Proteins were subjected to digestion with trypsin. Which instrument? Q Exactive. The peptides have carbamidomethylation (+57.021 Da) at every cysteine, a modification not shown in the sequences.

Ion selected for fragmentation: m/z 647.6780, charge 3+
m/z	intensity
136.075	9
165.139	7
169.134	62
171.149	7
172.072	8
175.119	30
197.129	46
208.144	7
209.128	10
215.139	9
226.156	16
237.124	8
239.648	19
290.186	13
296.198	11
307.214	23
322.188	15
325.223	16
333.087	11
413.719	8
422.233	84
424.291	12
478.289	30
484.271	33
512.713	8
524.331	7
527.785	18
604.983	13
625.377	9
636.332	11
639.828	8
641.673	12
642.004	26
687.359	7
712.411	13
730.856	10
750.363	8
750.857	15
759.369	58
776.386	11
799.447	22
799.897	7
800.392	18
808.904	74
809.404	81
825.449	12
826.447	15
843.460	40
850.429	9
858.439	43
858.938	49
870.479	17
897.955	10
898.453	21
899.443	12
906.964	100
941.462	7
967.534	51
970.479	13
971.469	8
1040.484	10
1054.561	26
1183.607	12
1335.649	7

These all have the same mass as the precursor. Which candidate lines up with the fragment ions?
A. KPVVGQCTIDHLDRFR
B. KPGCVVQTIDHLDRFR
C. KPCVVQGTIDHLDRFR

Best fit: A

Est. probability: 99%
Fragment annotation:
906.964	y15^2+
422.233	y6^2+
809.404	y13^2+ 13C
808.904	y13^2+
169.134	internal PV-28
759.369	y12^2+
858.938	y14^2+ 13C
197.129	internal PV
858.439	y14^2+
843.460	y6
175.119	y1
478.289	y3
642.004	precursor-17^3+
307.214	b3-18
898.453	y15-17^2+
239.648	y3^2+
800.392	y13-17^2+
325.223	b3
226.156	b2
322.188	y2
750.857	y12-17^2+
641.673	precursor-18^3+
825.449	y6-18
424.291	b4
296.198	internal PVV
730.856	y11^2+
209.128	b2-17
897.955	y15-18^2+
215.139	internal TI
750.363	y12-18^2+
413.719	y6-17^2+
799.897	y13-18^2+
941.462	y7-17
208.144	b2-18